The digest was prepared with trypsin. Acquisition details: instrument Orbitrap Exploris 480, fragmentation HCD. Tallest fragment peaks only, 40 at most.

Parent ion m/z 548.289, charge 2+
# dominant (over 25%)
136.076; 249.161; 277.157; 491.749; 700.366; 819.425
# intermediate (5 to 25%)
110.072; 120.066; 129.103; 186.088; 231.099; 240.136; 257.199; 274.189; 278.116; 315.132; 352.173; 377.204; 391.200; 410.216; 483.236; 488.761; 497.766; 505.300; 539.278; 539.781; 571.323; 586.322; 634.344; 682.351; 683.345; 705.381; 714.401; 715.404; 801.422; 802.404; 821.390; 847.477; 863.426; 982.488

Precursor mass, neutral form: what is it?
With 1.00728 as the proton mass, (m/z − 1.00728) × 2 = 1094.563 Da.

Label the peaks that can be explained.
y1 = 120.066; y3 = 377.204; y4 = 505.300; y5 = 634.344; y6 = 705.381; y7 = 819.425; y7(2+) = 410.216; y8 = 982.488; y8(2+) = 491.749; b2 = 277.157; b3 = 391.200; b7 = 847.477; b8(2+) = 488.761; y2-H2O = 231.099; y7-NH3 = 802.404; y8-NH3(2+) = 483.236; a2 = 249.161; precursor-NH3(2+) = 539.781; internal NA = 186.088; internal KK = 257.199; internal YN = 278.116; internal NAE = 315.132; imm. Y = 136.076

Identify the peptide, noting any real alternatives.
LYNAEKKET
Match confidence: 99%

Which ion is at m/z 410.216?
The ion at m/z 410.216 is y7(2+), corresponding to the last 7 residues (NAEKKET), charge 2+.

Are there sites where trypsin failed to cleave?
n = 2; after K6 and K7.

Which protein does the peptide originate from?
Glutamate--tRNA ligase (gltX, A0A8S0XXG8), residues 488 to 496.

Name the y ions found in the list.
y1, y3, y4, y5, y6, y7 and y8.